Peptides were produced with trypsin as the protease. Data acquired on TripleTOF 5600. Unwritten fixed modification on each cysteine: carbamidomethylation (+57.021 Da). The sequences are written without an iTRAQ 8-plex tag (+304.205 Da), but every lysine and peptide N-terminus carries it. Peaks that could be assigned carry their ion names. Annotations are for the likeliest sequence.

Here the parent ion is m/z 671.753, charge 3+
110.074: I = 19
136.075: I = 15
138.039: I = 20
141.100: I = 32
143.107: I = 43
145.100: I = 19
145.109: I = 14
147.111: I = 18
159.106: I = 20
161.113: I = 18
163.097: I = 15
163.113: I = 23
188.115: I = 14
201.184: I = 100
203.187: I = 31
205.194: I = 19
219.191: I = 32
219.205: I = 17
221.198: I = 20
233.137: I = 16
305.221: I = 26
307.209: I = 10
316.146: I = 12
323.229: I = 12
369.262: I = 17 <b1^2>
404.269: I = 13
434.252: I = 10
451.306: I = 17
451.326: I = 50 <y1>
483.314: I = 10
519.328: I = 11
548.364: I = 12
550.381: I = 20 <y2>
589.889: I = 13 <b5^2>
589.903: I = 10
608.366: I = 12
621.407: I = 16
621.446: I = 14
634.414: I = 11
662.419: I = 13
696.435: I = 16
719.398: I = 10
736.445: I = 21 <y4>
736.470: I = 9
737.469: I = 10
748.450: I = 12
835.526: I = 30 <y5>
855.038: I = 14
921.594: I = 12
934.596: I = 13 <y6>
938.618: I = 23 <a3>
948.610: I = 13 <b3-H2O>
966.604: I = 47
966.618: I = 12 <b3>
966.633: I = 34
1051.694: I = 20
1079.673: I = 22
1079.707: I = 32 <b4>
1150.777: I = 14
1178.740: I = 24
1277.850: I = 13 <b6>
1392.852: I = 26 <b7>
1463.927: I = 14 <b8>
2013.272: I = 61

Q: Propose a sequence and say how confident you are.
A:
#1 KTQLVVDAVK, very strong, 99%